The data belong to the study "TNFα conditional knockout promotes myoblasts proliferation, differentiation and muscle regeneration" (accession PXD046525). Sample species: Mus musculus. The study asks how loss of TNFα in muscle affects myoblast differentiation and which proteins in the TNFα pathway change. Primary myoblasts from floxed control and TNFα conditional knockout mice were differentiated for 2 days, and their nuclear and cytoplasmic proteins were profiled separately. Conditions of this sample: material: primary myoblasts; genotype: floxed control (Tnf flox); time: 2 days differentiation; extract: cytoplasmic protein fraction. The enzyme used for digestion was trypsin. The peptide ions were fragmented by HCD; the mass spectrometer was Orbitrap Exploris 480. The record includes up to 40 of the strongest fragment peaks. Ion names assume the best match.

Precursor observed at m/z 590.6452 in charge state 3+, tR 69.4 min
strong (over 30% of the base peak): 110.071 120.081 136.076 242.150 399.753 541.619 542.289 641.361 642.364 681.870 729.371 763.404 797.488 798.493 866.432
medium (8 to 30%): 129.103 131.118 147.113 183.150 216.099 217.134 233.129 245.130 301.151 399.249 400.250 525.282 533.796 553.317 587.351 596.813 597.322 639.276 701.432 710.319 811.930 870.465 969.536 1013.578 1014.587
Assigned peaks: y6 729.371 | y7 866.432 | y10^2 596.813 | y12^2 681.870 | y13^2 763.404 | y14^2 811.930 | y14^3 541.619 | b2 245.130 | a2 217.134 | imm(H) 110.071 | imm(F) 120.081 | imm(Y) 136.076
Best hit: FPYGILNVHPSC(cam)LPR - 90%
PTMs: carbamidomethylation on C12; Molecular formula: C82H124N22O20S; Monoisotopic mass: 1768.9083 Da; Precursor error: +3.1 ppm; Explained intensity: 42%; Bond coverage: 6 of 14; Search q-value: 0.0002; Protein: Methionyl-tRNA formyltransferase, mitochondrial (Mtfmt, Q9D799); Location: 133-147; Order not shown by the fragments: G4-I5, L6-V8, P10-R15
Probably mixed in: LQVSNVLSQPLAQAAVK (3+), giving y1 147.113 | b2 242.150 | y6 587.351 | b6 641.361 | y8 797.488 | b9 969.536